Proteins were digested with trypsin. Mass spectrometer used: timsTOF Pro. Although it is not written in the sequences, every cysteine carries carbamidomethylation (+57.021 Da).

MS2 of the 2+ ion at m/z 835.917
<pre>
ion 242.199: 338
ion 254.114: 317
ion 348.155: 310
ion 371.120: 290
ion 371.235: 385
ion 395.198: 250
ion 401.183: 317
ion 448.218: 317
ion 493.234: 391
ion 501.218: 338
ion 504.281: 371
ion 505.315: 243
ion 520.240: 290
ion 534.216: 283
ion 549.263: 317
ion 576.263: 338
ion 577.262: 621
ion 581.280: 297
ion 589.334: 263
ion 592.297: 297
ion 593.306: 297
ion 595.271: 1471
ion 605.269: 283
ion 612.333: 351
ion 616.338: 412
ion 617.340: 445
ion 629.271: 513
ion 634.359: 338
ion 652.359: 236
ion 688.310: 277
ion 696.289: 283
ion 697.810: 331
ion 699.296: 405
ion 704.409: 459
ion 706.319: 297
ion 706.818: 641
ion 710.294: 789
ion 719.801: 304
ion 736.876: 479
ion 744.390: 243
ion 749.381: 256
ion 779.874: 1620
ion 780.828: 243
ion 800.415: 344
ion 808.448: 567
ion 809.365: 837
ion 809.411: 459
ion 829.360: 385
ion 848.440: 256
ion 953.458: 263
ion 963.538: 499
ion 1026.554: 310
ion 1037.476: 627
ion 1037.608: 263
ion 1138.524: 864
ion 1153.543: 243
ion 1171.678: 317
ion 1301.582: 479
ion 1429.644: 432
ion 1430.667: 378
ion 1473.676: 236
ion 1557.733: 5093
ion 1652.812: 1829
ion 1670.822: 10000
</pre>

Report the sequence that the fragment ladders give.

For the precursor at m/z 835.917 in charge state 2+, the neutral mass is 1669.819 Da.

Here is the y series, read from the C-terminus and starting from water plus a proton (19.018):
y? 595.271: +576.253 = a stretch of undetermined residues
y? 710.294: +115.023 = D
y? 809.365: +99.071 = V
y? 1037.476: +228.111 = a gap, perhaps D + L/I, or E + V, or M + P
y? 1138.524: +101.048 = T
y? 1301.582: +163.058 = Y
y? 1429.644: +128.062 = Q
y? 1557.733: +128.089 = K
Gap from the last y ion to MH+: 113.09 = L/I

The b ions, taken from the N-terminus, build up from a proton (1.007):
b? 634.359: +633.352 = a stretch of undetermined residues
b? 749.381: +115.022 = D

From b 749.381, y 809.365 and the neutral mass: 113.09 = L/I

So far the sequence reads LKQYTDLVD<gap 576.253>, with masses in place of the unread parts. Each L may be isoleucine.

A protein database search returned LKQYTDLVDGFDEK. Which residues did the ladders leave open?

576.253 = GFDEK (calculated 576.254)
Peptide mass: 1669.820 Da (calculated).

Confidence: secure
Fragment matches: 595.271 is y5, 710.294 is y6, 809.365 is y7, 1037.476 is y9, 1138.524 is y10, 1301.582 is y11, 1429.644 is y12, 1557.733 is y13, 634.359 is b5, 749.381 is b6, 520.240 is y4-H2O, 577.262 is y5-H2O, 706.319 is y12-H2O++, 706.818 is y12-NH3++, 616.338 is b5-H2O, 1670.822 is precursor